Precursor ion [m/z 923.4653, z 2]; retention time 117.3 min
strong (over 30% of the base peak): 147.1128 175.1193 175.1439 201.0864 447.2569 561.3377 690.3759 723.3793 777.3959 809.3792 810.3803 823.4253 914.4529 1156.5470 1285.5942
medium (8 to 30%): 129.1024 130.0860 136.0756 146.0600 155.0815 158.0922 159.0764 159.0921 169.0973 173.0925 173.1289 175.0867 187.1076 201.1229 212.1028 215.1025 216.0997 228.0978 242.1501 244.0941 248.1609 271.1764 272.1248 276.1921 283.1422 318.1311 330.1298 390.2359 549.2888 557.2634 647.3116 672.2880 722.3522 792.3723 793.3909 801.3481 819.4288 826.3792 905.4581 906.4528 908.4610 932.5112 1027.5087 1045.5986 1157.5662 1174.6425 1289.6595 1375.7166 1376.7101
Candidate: AEAERDELIEEVSSLR
Conf.: firm, 99%
Mods: none; Calculated mass: 1844.9116 Da; Backbone bonds with an ion: 11 of 15; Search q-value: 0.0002; Precursor neutral mass: 1844.916 Da; Order taken from the database: A1-E2, V12-L15
What each peak is: y1-NH3 (158.0922), int. VS-H2O (169.0973), a2 (173.0925), int. SL-CO (173.1289), y1 (175.1193), int. VS (187.1076), b2 (201.0864), int. SL (201.1229), y2-NH3 (271.1764), b3 (272.1248), int. EAE (330.1298), b5 (557.2634), y5 (561.3377), b6 (672.2880), y6 (690.3759), y12++ (723.3793), b7 (801.3481), y7 (819.4288), y14++ (823.4253), prec-H2O++ (914.4529), y8 (932.5112), b9 (1027.5087), y9 (1045.5986), b10 (1156.5470), y10 (1174.6425), b11 (1285.5942), y11 (1289.6595)

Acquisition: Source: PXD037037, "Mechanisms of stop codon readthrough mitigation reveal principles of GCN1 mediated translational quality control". Species in the dataset: Caenorhabditis elegans and Homo sapiens. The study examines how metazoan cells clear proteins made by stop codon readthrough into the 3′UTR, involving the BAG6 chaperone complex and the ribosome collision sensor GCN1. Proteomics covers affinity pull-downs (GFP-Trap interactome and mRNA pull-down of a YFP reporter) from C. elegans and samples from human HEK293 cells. Digested with trypsin. How were the spectra acquired? On Q Exactive HF, using HCD.